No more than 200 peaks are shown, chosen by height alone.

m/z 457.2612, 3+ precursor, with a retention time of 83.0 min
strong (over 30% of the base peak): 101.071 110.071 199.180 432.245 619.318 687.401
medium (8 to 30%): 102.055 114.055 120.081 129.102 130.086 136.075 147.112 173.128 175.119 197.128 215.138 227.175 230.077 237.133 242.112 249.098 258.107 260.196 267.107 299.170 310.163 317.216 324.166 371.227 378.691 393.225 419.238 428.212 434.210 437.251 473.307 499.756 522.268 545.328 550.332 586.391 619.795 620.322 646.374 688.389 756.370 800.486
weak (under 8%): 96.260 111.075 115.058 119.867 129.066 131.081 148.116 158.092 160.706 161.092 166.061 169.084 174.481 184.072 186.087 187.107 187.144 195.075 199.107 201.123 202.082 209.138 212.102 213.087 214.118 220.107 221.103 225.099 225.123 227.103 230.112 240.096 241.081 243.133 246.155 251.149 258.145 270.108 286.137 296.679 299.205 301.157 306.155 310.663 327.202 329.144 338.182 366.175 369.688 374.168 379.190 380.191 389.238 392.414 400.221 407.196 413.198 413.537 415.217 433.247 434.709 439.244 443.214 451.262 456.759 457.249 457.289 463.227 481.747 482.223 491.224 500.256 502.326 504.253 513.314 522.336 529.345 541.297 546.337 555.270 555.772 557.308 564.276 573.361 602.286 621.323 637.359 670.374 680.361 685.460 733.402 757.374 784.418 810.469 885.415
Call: VHSLLSSTIN[Deamidated]GIK 99%
Formula: C60H104N16O20
Theoretical neutral mass: 1368.7613 Da
Error: +0.4 ppm
Intensity explained: 29%
Residues the ladder does not order: V1-H2
Labelled peaks: y1 at 147.11; y2 at 260.20; y3 at 317.22; y4 at 432.25; y5 at 545.33; y6 at 646.37; y7 at 733.40; b2 at 237.13; b3 at 324.17; b4 at 437.25; b5 at 550.33; b6 at 637.36; y1-H2O at 129.10; y1-NH3 at 130.09; y3-H2O at 299.21; y4-NH3 at 415.22; b3-H2O at 306.16; b4-H2O at 419.24; a2 at 209.14; a5 at 522.34; p-H2O+++ at 451.26; internal IN[Deamidated]G at 286.14; internal HSL at 338.18; imm(H) at 110.07; imm(H) isotope at 111.08; y1 isotope at 148.12; y4 isotope at 433.25

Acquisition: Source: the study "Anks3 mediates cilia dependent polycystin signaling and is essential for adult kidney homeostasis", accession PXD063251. The sample material stems from Mus musculus. Conditions of this sample: strain: Pkd1 flox/flox; Pax8rtTA; TetOCre; material: primary kidney cell culture; extract: anti-Anks3 immunoprecipitate, 75 kDa gel band. Protease: trypsin. The experiment used Q Exactive Plus as its mass spectrometer.